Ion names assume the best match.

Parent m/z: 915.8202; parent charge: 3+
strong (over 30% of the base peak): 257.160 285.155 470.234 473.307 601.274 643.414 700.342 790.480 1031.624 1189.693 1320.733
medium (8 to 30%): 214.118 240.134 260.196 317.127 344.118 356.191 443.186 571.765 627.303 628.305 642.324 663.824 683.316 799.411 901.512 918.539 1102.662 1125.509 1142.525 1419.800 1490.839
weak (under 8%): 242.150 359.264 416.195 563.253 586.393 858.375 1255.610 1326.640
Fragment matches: 214.118: internal-VN, 242.150: internal-IQ, 257.160: a2, 260.196: y2, 285.155: b2, 317.127: internal-ANM, 344.118: internal-NND, 356.191: b3, 359.264: y3, 416.195: internal-ANMV, 443.186: internal-VNND, 470.234: b4, 473.307: y4, 586.393: y5, 601.274: b5, 643.414: y6, 683.316: b6-NH3, 700.342: b6, 790.480: y7, 799.411: b7, 901.512: y8-NH3, 918.539: y8, 1031.624: y9, 1102.662: y10, 1142.525: b10, 1189.693: y11, 1255.610: b11, 1320.733: y12, 1326.640: b12, 1419.800: y13, 1490.839: y14
Match: [+57.0215]-NIANMVVNNDLAVMSAIQFGINVLK [likely]
Neutral mass: 2744.439 Da

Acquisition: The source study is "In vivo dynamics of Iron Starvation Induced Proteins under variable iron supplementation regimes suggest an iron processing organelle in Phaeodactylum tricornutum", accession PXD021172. This sample is of Phaeodactylum tricornutum origin. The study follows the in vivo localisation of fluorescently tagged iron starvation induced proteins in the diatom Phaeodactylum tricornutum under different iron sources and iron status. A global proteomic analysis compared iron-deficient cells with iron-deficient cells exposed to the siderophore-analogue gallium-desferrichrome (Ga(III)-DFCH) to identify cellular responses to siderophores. Conditions of this sample: material: cells. Cleaved with trypsin. Note that the instrument was Q Exactive Plus.